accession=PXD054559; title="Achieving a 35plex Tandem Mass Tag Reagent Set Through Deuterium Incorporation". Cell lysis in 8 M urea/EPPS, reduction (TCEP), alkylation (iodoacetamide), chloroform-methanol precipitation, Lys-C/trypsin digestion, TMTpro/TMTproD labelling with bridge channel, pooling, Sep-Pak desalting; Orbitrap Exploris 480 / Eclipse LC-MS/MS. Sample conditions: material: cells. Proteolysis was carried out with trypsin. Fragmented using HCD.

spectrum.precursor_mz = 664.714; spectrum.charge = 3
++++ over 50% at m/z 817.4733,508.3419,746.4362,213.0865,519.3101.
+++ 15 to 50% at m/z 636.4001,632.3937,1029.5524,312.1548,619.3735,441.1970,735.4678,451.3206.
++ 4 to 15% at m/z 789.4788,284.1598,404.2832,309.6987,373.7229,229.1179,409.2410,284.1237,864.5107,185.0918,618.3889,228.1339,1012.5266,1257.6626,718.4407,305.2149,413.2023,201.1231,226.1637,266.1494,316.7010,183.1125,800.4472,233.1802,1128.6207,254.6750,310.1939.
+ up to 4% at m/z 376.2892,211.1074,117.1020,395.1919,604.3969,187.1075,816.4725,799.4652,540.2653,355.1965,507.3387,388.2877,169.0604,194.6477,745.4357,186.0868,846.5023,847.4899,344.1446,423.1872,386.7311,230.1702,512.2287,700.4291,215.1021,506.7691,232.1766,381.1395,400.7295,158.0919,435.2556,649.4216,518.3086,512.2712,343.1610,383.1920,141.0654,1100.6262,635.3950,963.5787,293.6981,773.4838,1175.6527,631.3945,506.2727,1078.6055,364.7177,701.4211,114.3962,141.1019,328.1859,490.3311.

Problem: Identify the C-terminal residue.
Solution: Lysine (K).

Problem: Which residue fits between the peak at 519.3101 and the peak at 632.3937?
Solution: Gap: 113.0836 | Match: leucine or isoleucine (L/I) | Residue mass: 113.0841

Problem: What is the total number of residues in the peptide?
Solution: 13 residues.

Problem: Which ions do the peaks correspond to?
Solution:
b5	817.4733
y2	508.3419
b4	746.4362
PD internal	213.0865
b2	519.3101
y3	636.4001
b3	632.3937
b7	1029.5524
PDV internal	312.1548
y3-NH3	619.3735
PDVE internal	441.1970
y4	735.4678
y1	451.3206
a5	789.4788
b1	404.2832
DI internal	229.1179
APD internal	284.1237
y5	864.5107
PD-CO internal	185.0918
y3-H2O	618.3889
IN internal	228.1339
b7-NH3	1012.5266
b9	1257.6626
y4-NH3	718.4407
whole tag	305.2149
DI-CO internal	201.1231
y1^2	226.1637
b5-NH3	800.4472
b8	1128.6207
y2^2	254.6750
y3-NH3^2	310.1939
a1	376.2892
a3	604.3969
DV-CO internal	187.1075
b5-H2O	799.4652
PDVEV internal	540.2653
NA internal	186.0868
y5-H2O	846.5023
y5-NH3	847.4899
DVE internal	344.1446
DV internal	215.1021
NA-CO internal	158.0919
DIN internal	343.1610
APDV internal	383.1920
a8	1100.6262
y6	963.5787
y8	1175.6527
y7	1078.6055
VEV internal	328.1859
y2-H2O	490.3311

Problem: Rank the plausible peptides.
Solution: [+304.2071]-VDINAPDVEVQGK[+304.2071], 0.99

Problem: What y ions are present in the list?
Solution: y1, y2, y3, y4, y5, y6, y7 and y8.